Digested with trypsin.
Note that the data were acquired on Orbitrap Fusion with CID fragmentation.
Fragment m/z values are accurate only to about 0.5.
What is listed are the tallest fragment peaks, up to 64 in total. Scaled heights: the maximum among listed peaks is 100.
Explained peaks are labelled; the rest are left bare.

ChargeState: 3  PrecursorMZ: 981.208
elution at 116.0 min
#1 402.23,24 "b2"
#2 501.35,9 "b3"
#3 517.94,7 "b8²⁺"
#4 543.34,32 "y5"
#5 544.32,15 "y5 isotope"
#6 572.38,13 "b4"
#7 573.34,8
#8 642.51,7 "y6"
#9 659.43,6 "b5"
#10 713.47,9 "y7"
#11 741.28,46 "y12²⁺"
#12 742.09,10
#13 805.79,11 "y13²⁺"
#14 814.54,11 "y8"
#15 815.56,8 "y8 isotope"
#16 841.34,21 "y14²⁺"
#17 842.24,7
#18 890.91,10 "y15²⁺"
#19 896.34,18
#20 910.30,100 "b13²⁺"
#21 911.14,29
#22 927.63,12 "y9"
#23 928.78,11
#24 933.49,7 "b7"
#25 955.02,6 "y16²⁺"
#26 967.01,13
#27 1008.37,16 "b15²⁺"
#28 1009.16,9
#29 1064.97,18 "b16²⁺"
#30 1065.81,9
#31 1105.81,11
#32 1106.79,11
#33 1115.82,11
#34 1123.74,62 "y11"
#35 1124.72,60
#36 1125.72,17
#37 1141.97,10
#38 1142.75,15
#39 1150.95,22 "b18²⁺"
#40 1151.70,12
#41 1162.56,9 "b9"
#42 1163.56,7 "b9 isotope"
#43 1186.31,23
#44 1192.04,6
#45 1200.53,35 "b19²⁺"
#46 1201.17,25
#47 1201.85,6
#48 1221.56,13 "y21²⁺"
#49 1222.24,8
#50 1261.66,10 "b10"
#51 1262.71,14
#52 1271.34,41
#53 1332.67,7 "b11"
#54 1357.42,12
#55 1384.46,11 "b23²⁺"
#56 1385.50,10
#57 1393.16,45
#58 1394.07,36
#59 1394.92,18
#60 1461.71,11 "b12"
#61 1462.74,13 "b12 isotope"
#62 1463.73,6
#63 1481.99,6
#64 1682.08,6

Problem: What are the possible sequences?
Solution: [TMT6plex]-GDVASC[Carbamidomethyl]NTQVAEK[TMT6plex]PVLTAVPGITR
Conf.: firm